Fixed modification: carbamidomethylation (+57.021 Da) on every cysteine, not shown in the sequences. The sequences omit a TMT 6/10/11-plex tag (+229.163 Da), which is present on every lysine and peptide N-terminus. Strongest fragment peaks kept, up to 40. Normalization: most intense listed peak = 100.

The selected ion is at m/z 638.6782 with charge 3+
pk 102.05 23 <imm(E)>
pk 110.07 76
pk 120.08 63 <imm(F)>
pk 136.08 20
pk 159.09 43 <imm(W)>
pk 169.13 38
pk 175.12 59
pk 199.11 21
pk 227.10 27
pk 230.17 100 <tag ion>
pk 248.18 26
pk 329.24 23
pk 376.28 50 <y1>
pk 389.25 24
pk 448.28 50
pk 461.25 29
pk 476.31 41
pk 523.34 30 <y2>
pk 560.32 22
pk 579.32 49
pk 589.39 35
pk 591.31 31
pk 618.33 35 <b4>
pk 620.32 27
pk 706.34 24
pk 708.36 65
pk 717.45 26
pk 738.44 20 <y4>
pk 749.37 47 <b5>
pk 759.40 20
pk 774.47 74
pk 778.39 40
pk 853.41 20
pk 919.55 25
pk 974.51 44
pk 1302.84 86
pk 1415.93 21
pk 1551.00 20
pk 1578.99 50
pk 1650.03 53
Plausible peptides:
* TGETMIQWSQFK | 90%
Modified residues: only the fixed ones; Monoisotopic mass: 1913.0123 Da; Share of listed intensity explained: 26%; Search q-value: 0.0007; Taxon: Homo sapiens; Residues the ladder does not order: T1-T4, I6-W8, S9-Q10

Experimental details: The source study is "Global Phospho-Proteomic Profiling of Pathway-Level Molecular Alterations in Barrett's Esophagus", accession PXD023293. organism=Homo sapiens. Recorded for this sample: material: esophageal biopsy; multiplexed: Barrett's esophagus, paired adjacent normal and non-Barrett's control biopsies. Proteolysis was carried out with trypsin. Mass spectrometer: Q Exactive HF-X. Charge deconvolution was applied to those fragments whose charge was readable.